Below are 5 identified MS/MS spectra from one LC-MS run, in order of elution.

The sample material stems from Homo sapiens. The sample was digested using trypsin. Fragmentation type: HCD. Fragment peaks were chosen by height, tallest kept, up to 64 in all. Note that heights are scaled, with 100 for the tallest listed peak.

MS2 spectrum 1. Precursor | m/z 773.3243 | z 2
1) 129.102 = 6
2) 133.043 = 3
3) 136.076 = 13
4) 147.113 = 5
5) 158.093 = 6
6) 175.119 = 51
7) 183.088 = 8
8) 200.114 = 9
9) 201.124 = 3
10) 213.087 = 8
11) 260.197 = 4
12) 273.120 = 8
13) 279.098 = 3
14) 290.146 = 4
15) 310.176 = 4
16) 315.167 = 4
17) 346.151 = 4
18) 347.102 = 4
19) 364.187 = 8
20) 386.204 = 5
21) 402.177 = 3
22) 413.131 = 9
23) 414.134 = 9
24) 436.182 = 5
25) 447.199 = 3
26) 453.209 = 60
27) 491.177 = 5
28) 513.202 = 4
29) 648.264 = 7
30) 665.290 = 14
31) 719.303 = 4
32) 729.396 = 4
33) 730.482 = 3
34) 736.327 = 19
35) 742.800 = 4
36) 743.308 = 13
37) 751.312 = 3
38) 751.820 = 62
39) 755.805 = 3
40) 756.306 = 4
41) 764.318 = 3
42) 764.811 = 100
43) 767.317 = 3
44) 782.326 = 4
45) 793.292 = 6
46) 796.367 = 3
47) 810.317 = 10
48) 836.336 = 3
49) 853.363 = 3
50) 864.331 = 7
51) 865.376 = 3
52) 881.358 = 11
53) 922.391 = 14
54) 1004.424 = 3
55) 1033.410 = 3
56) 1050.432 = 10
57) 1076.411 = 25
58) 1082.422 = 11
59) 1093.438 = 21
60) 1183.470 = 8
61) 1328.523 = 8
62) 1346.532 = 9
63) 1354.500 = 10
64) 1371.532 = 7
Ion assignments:
imm. C(cam)	133.043
imm. Y	136.076
y1-NH3	158.093
y1	175.119
b1	200.114
PD internal	213.087
y2-NH3	273.120
DY internal	279.098
y2	290.146
b2-NH3	346.151
C(cam)GE internal	347.102
y3-NH3	436.182
b3-NH3	447.199
y3	453.209
PDYD internal	491.177
y5-NH3	648.264
y5	665.290
y6-NH3	719.303
y6	736.327
parent-H2O^2+	764.318
parent-NH3^2+	764.811
a6	782.326
b6-NH3	793.292
b6	810.317
a7	853.363
b7-NH3	864.331
y7	865.376
b7	881.358
y8	922.391
b9-NH3	1076.411
y9	1082.422
b9	1093.438
y10	1183.470
y11-H2O	1328.523
y11	1346.532
b11-NH3	1354.500
b11	1371.532
Rank 1: (carb)-RYTC(cam)GEAPDYDR
Confidence: 99%
Formula: C63H92N20O24S

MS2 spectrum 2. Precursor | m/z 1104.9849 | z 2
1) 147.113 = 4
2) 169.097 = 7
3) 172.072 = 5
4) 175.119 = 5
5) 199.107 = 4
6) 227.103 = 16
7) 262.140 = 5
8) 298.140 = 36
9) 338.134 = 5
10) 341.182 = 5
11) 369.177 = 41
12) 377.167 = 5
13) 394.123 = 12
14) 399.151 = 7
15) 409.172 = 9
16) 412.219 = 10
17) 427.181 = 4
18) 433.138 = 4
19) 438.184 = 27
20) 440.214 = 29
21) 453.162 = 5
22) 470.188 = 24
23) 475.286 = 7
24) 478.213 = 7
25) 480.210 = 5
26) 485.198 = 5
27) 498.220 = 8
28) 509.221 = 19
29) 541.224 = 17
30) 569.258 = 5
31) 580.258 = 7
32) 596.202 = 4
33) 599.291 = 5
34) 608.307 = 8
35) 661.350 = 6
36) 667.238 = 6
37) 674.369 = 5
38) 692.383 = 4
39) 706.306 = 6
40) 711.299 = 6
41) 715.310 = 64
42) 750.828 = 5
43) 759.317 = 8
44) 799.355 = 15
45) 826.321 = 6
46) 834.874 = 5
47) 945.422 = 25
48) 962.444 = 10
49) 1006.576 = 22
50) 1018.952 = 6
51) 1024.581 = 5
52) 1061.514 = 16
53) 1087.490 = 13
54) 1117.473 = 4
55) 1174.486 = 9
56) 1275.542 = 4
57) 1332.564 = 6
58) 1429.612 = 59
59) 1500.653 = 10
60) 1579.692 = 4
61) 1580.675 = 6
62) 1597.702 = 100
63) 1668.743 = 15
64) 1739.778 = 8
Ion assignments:
AP internal	169.097
y1	175.119
PE-CO internal	199.107
PE internal	227.103
PEA internal	298.140
PEAA internal	369.177
b3	399.151
PEAAA internal	440.214
b4	470.188
PGTGGD internal	485.198
b5	541.224
y5	599.291
y14-H2O^2+	706.306
y14^2+	715.310
y15^2+	750.828
y6	759.317
y16^2+	799.355
y17^2+	834.874
y8	945.422
y21^2+	1018.952
y10	1117.473
y11	1174.486
y12	1275.542
y13	1332.564
y14	1429.612
y15	1500.653
y16-H2O	1579.692
y16-NH3	1580.675
y16	1597.702
y17	1668.743
y18	1739.778
Rank 1: (carb)-EPEAAAPAPGTGGDSVC(cam)GETHR
Confidence: 99%
Formula: C88H137N29O36S

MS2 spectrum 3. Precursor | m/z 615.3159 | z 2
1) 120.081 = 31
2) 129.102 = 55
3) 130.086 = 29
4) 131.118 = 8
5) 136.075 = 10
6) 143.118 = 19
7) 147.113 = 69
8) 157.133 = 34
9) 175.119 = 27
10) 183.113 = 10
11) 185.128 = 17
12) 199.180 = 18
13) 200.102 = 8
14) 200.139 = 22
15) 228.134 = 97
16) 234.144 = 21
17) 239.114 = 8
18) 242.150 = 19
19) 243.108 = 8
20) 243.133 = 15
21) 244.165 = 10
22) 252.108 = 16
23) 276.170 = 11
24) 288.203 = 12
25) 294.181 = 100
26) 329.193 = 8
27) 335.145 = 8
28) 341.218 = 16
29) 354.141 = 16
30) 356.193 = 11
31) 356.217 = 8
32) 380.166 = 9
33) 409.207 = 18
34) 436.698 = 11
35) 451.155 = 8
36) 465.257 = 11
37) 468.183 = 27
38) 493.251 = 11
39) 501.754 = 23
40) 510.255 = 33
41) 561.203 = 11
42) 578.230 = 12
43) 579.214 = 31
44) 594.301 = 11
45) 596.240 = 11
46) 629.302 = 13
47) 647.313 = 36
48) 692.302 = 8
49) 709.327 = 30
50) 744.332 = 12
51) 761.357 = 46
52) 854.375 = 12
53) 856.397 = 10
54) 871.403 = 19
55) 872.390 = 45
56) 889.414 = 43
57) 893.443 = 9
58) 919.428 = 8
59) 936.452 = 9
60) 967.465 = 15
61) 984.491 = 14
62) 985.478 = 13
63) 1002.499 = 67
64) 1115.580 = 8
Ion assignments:
imm. F	120.081
y1-H2O	129.102
y1-NH3	130.086
y1	147.113
a2	200.139
b2	228.134
HT internal	239.114
LQ internal	242.150
QN internal	243.108
NH internal	252.108
y2-H2O	276.170
y2	294.181
b3	341.218
HTD internal	354.141
LQN internal	356.193
QNH internal	380.166
y3	409.207
y7-NH3^2+	436.698
NHTD internal	468.183
LQNH internal	493.251
y8^2+	501.754
y4	510.255
y5-H2O	629.302
y5	647.313
y6-NH3	744.332
y6	761.357
y7-H2O	871.403
y7-NH3	872.390
y7	889.414
b8-NH3	919.428
b8	936.452
y8-H2O	984.491
y8-NH3	985.478
y8	1002.499
y9	1115.580
Rank 1: (carb)-AILQNHTDFK
Confidence: 99%
Formula: C54H84N16O17

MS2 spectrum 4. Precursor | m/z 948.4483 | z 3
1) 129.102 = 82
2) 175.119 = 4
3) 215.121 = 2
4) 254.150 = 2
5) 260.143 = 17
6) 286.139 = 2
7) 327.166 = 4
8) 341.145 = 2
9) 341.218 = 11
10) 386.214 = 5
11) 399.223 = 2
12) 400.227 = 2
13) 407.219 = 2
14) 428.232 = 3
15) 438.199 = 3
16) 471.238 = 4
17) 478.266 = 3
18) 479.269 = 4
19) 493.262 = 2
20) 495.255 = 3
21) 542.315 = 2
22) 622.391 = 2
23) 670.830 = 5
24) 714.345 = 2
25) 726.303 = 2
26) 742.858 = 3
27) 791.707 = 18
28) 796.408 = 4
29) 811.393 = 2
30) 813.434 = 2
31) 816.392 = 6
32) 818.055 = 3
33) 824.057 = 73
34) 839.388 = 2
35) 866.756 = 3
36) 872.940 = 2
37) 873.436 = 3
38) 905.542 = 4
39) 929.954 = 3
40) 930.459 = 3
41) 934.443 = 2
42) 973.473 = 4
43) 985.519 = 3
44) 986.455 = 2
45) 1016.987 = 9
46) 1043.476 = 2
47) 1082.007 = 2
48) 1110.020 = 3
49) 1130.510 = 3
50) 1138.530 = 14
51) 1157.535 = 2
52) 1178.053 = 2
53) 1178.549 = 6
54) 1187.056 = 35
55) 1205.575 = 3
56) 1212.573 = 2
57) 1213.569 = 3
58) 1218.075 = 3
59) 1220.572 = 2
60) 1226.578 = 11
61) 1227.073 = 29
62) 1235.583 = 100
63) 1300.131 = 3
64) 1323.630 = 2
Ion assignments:
y1	175.119
MK internal	260.143
TPS internal	286.139
PGGE internal	341.145
y3	386.214
y7^2+	407.219
PPGGE internal	438.199
b4	471.238
y9^2+	493.262
y4	542.315
y12^2+	670.830
y13^2+	714.345
y14^2+	742.858
y7-NH3	796.408
y7	813.434
y15^2+	816.392
y24^3+	824.057
y25^3+	866.756
y16^2+	872.940
y16^2+ isotope	873.436
y17^2+	929.954
y17^2+ isotope	930.459
y18^2+	973.473
y9	985.519
y19^2+	1016.987
y21^2+	1110.020
y22^2+	1138.530
y23-H2O^2+	1178.053
y23-NH3^2+	1178.549
y23^2+	1187.056
b12	1212.573
b12 isotope	1213.569
b24-H2O^2+	1220.572
y11-NH3	1226.578
y24-NH3^2+	1227.073
y24^2+	1235.583
y12-NH3	1323.630
Rank 1: (carb)-AMKPPGGESSNLFGSPEEATPSSRPNR
Confidence: 99%
Formula: C118H187N37O43S

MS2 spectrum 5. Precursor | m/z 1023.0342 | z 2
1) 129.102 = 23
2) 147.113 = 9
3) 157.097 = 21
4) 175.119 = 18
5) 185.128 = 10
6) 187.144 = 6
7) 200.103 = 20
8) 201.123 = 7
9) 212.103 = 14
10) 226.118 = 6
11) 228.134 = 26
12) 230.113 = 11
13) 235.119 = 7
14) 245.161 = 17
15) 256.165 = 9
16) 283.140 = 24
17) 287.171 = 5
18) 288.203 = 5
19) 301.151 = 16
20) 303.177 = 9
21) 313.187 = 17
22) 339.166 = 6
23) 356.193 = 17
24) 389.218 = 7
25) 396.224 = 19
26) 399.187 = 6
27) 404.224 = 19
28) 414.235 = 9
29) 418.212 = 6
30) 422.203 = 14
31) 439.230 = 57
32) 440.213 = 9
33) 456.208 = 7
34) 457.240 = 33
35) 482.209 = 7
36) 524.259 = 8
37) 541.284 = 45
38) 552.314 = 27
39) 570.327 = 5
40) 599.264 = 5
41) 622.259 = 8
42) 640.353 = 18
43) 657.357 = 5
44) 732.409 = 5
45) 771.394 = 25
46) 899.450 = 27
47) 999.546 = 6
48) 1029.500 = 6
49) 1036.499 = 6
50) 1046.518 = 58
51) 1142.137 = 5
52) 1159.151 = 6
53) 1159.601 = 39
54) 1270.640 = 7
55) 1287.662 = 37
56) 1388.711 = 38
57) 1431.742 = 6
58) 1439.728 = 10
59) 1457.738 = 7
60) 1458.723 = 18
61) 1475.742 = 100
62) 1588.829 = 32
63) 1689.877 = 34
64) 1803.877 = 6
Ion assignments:
a1	129.102
b1	157.097
y1	175.119
AQ internal	200.103
LS internal	201.123
QT-H2O internal	212.103
b2	228.134
QT internal	230.113
AQT-H2O internal	283.140
AQT internal	301.151
y2	303.177
b3-NH3	339.166
b3	356.193
QLF internal	389.218
y3	404.224
AQTL internal	414.235
b4-H2O	439.230
b4-NH3	440.213
b4	457.240
y4-NH3	524.259
y4	541.284
b5-H2O	552.314
b5	570.327
y5	640.353
b6	657.357
y6	771.394
y7	899.450
b9	999.546
y8-NH3	1029.500
y8	1046.518
y9	1159.601
y10-NH3	1270.640
y10	1287.662
y11	1388.711
y12-H2O	1457.738
y12-NH3	1458.723
y12	1475.742
y13	1588.829
y14	1689.877
Rank 1: (carb)-LAQTLSTQLFQMVHTQR
Confidence: 99%
Formula: C88H145N27O27S